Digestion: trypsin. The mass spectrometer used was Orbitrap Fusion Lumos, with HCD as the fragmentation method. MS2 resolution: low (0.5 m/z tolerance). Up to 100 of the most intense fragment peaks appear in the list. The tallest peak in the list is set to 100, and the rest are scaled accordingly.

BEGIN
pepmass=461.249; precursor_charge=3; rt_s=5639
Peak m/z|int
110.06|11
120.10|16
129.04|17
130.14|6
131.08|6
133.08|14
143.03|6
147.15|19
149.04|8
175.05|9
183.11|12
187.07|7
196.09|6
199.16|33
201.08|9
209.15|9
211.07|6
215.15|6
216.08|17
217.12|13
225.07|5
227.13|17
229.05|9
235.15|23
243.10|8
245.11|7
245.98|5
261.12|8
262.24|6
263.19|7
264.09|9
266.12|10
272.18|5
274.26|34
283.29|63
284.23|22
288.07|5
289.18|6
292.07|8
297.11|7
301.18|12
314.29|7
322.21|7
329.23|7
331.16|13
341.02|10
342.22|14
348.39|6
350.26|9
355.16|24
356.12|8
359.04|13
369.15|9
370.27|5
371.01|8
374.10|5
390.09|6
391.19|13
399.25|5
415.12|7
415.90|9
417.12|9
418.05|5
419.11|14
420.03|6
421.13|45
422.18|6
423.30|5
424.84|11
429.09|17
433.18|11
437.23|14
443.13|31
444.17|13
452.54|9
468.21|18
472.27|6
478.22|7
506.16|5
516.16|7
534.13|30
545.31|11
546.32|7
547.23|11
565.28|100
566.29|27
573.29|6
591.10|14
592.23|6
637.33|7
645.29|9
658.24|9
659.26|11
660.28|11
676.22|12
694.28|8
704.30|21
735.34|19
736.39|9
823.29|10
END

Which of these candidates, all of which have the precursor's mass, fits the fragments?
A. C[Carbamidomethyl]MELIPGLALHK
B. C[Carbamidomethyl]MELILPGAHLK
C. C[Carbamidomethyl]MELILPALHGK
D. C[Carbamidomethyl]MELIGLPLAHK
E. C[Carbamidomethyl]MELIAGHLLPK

The answer is D. Matched b and y ions per candidate: 12 for A, 12 for B, 9 for C, 15 for D and 7 for E.

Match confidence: 99%
Assigned peaks:
147.15,y1
355.16,y3
468.21,y4
565.28,y5
283.29,y5(2+)
735.34,y7
424.84,y8(2+)
292.07,b2
421.13,b3
534.13,b4
704.30,b6
129.04,y1-18
266.12,y2-18
516.16,b4-18
110.06,H immonium
356.12,y3 isotope
422.18,b3 isotope
566.29,y5 isotope
736.39,y7 isotope